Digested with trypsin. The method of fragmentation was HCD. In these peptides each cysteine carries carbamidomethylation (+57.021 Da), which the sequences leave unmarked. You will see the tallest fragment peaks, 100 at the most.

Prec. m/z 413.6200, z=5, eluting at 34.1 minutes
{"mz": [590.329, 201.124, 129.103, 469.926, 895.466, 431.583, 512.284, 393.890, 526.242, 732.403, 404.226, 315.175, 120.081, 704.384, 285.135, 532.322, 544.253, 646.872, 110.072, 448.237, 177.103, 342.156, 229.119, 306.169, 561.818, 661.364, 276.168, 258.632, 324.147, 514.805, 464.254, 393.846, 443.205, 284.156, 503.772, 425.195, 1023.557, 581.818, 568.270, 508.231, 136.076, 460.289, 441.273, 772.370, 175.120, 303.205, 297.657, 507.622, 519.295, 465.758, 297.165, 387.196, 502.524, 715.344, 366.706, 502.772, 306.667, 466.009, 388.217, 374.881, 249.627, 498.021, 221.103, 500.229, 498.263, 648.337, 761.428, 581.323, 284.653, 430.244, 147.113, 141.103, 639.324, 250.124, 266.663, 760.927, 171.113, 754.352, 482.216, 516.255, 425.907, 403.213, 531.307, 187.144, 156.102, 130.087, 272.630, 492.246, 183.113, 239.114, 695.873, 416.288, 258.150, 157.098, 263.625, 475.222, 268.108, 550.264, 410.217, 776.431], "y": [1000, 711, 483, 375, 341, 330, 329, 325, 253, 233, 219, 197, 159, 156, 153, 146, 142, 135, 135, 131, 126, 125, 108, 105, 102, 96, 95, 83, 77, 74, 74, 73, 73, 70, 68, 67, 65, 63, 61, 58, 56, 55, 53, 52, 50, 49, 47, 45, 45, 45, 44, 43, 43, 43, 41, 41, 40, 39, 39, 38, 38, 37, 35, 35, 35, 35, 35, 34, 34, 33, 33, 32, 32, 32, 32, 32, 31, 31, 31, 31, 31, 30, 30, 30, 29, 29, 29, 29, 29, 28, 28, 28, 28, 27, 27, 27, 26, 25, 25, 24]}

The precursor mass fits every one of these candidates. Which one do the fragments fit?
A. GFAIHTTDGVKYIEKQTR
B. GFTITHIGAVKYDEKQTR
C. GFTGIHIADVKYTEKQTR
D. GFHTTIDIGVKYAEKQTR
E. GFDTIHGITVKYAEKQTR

D = GFHTTIDIGVKYAEKQTR. b and y ions matched in the spectrum: 6 for A, 9 for B, 6 for C, 27 for D and 14 for E.

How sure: fairly confident, 90%
Assigned peaks: 110.072 (imm(H)) | 120.081 (imm(F)) | 129.103 (int. GV-CO) | 136.076 (imm(Y)) | 157.098 (int. GV) | 171.113 (int. IG) | 175.120 (y1) | 177.103 (a2) | 201.124 (int. ID-CO) | 221.103 (int. HT-H2O) | 229.119 (int. ID) | 239.114 (int. HT) | 258.150 (y4-NH3^2) | 263.625 (b5-H2O^2) | 266.663 (y4^2) | 272.630 (b5^2) | 276.168 (y2) | 285.135 (int. FH) | 324.147 (b3-H2O) | 342.156 (b3) | 366.706 (y6^2) | 374.881 (y9^3) | 387.196 (y3-NH3) | 393.890 (y10^3) | 404.226 (y3) | 410.217 (precursor-NH3^5) | 425.195 (b4-H2O) | 431.583 (y11^3) | 443.205 (b4) | 448.237 (y7^2) | 469.926 (y12^3) | 492.246 (int. KYAE) | 503.772 (y8-NH3^2) | 507.622 (y13^3) | 512.284 (y8^2) | 516.255 (a5) | 526.242 (b5-H2O) | 532.322 (y4) | 544.253 (b5) | 561.818 (y9^2) | 581.323 (y10-H2O^2) | 581.818 (y10-NH3^2) | 590.329 (y10^2) | 639.324 (b6-H2O) | 646.872 (y11^2) | 661.364 (y5) | 695.873 (y12-NH3^2) | 704.384 (y12^2) | 732.403 (y6) | 754.352 (b7-H2O) | 760.927 (y13^2) | 761.428 (y13^2 isotope) | 772.370 (b7) | 895.466 (y7) | 1023.557 (y8)